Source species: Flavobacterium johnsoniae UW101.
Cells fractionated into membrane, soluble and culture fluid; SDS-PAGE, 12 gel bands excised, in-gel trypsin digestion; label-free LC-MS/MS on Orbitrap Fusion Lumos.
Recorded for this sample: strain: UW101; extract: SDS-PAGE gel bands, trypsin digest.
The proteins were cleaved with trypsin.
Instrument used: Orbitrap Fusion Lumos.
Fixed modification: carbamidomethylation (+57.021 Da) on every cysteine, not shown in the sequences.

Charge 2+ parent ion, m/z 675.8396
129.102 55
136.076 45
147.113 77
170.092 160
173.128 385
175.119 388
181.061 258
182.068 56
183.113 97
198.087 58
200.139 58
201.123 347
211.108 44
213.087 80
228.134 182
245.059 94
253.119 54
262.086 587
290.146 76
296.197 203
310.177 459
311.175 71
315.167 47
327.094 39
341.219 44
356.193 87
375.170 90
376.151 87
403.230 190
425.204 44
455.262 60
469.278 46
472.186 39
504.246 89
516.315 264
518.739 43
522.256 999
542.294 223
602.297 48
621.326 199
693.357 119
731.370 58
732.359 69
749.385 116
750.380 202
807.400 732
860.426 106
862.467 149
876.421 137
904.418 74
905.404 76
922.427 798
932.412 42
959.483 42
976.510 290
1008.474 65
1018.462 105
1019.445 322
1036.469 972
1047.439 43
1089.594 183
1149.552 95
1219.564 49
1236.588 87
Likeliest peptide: NM[Oxidation]INLQVPDYK, high
Chemical formula: C59H95N15O19S; Monoisotopic mass: 1349.6649 Da; Matched intensity: 36%; Protein match: YD repeat protein (Fjoh_0606, A5FMC0)
Fragment ions: y4 (522.256); b2 (262.086); y2 (310.177); y8 (976.510); y5 (621.326); y9 (1089.594); y7 (862.467); y6 (749.385); b2-17 (245.059); b3 (375.170); y4-18 (504.246); internal PDY (376.151); internal NLQ (356.193); y1 (147.113); y6-17 (732.359); internal NLQV (455.262); y6-18 (731.370); b2-64 (198.087); y1-18 (129.102); b5 (602.297); internal INLQ (469.278); imm Y (136.076); internal INL (341.219); y3 (425.204); y8-17 (959.483); b4-17 (472.186)